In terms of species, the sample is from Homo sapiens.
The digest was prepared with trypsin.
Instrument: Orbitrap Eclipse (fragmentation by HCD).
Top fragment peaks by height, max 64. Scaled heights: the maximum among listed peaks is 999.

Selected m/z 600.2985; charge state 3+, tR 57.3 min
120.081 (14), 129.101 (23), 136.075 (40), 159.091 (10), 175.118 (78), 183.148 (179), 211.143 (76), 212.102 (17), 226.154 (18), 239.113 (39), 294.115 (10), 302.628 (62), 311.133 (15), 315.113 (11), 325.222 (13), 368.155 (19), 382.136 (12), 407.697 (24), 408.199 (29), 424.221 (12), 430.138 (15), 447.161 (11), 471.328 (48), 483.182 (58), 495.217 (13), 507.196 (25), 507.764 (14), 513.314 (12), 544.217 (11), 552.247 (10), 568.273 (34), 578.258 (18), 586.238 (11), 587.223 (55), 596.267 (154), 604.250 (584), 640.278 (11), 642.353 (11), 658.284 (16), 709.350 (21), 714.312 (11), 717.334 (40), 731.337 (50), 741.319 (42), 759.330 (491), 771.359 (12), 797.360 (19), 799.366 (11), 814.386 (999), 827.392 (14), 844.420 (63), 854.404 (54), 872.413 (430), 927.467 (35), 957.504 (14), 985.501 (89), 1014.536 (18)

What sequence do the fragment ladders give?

Taking the precursor at m/z 600.2985 with its charge of 3+, we get a neutral mass of 1797.874 Da.

Start at 19.018 (water plus a proton) and follow the y series from the C-terminus:
y1 175.118: +156.100 = R
y(n) 507.196: +332.078 = an unread stretch
y(n) 604.250: +97.054 = P
y(n) 717.334: +113.084 = L/I
y(n) 814.386: +97.052 = P
y(n) 927.467: +113.081 = L/I
Final y -> MH+: 871.41 = an unread stretch

b series from the N-terminal end, starting value H+ (1.007):
b2 239.113: +238.106 = a gap consistent with H + T
b3 368.155: +129.042 = E
b4 483.182: +115.027 = D
b5 596.267: +113.085 = L/I
b6 759.330: +163.063 = Y
b7 872.413: +113.083 = L/I
b8 985.501: +113.088 = L/I

From these steps alone: [238.106 Da]EDLYLLPLP[332.078 Da]R. L stands for leucine or isoleucine, which have the same mass.

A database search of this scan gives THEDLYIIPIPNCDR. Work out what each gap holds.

238.106 = TH (calculated 238.107)
332.078 = NCD (calculated 332.079)
Its calculated mass is 1797.872 Da, and the precursor gives 1797.874.

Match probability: 0.99
Ion assignments:
136.075	Imm-Y
175.118	y1
183.148	int(IP-CO)
211.143	int(IP)
212.102	int(PN)
239.113	b2
294.115	y5-NH3^2
302.628	y5^2
315.113	int(PNC)
368.155	b3
382.136	int(HED)
407.697	y7^2
430.138	int(PNCD)
483.182	b4
495.217	int(HEDL)
507.196	y4
568.273	a5
578.258	b5-H2O
586.238	y5-H2O
587.223	y5-NH3
596.267	b5
604.250	y5
640.278	int(PIPNCD)
717.334	y6
731.337	a6
741.319	b6-H2O
759.330	b6
797.360	y7-NH3
814.386	y7
844.420	a7
854.404	b7-H2O
872.413	b7
927.467	y8
957.504	a8
985.501	b8